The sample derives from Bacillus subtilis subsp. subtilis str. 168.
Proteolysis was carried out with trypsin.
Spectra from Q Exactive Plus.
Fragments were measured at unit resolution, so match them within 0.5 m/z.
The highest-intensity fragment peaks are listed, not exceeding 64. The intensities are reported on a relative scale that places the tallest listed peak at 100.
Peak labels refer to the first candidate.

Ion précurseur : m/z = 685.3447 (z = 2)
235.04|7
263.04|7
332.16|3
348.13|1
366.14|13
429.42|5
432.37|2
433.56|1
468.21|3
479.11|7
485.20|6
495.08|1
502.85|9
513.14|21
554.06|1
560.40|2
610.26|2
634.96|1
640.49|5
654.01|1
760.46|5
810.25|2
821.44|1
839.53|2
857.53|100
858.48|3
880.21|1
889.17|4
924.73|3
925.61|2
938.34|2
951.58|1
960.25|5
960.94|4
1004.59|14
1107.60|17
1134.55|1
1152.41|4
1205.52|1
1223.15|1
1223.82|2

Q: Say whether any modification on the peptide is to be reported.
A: Nope.

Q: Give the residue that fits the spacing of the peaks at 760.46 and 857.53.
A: Delta = 97.07; match: proline (P) (residue mass 97.05).

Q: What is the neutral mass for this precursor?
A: It is 1368.675 Da, since (m/z − 1.00728) × 2 gives that value.

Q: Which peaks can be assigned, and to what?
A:
m/z 432.37: y4
m/z 560.40: y5
m/z 760.46: y7
m/z 857.53: y8
m/z 429.42: y8(2+)
m/z 1004.59: y9
m/z 502.85: y9(2+)
m/z 1107.60: y10
m/z 263.04: b2
m/z 366.14: b3
m/z 513.14: b4
m/z 610.26: b5
m/z 938.34: b8
m/z 1152.41: b10
m/z 839.53: y8-18
m/z 348.13: b3-18
m/z 1134.55: b10-18
m/z 235.04: a2
m/z 485.20: a4
m/z 858.48: y8 iso1

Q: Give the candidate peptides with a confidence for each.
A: DFCFPSLQTIAK (confident)

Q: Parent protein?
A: Replication initiation factor RepA (repA, Q84BM6), residues 107 to 118.